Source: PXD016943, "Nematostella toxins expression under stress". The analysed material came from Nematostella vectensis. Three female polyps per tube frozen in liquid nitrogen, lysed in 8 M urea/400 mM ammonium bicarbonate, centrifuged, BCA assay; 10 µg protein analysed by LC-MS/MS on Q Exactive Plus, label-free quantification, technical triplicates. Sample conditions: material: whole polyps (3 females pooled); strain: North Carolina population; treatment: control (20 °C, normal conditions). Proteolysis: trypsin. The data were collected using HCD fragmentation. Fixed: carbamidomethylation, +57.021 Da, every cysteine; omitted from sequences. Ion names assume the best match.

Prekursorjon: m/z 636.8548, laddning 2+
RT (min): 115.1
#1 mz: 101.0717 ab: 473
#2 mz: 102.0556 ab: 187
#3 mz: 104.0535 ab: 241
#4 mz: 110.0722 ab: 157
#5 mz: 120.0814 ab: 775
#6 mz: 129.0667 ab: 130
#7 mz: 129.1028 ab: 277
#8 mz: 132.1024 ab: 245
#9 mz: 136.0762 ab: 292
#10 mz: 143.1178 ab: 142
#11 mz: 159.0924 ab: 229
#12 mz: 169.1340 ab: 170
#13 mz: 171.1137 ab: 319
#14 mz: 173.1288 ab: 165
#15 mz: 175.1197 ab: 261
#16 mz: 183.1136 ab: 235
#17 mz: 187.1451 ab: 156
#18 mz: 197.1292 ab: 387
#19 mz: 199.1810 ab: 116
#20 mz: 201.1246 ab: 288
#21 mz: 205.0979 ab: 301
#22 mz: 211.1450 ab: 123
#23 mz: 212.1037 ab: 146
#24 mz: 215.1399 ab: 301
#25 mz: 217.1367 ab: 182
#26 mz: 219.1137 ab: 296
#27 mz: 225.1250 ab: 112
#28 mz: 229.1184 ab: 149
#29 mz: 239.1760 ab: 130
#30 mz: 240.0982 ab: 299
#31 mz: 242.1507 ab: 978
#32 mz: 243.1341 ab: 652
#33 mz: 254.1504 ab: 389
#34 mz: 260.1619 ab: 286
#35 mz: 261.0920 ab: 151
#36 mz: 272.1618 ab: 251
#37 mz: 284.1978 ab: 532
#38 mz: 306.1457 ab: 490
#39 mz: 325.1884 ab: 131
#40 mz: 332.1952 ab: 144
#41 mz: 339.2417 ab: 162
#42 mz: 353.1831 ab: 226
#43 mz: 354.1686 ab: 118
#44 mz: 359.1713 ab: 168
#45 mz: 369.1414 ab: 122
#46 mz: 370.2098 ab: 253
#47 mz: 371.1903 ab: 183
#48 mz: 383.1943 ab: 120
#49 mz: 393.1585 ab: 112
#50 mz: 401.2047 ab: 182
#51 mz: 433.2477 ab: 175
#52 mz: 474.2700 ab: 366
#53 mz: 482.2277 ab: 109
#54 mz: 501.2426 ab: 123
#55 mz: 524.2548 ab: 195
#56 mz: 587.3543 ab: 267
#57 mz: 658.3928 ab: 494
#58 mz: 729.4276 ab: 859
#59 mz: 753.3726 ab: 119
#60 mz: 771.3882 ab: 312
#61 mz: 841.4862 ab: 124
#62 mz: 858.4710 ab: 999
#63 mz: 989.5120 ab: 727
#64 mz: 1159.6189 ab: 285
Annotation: E immonium 102.0556, M immonium 104.0535, a2 143.1178, b2 171.1137, y1 175.1197, int. ALG 242.1507, b3 284.1978, y4 474.2700, y5 587.3543, y6 658.3928, y7 729.4276, y8 858.4710, y9 989.5120, y11 1159.6189
Putative IDs:
  IGLMEAALGLER - 99%
Mods: none
Precursor error: +3.4 ppm
Matched intensity: 37%
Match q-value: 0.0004
Source protein: Clathrin heavy chain (NEMVEDRAFT_v1g163153, A7RVC0)
Location: 1301-1312
Species: Nematostella vectensis
Cleavage: one end was not made by the enzyme
Order not fixed by the main ion series: G9-E11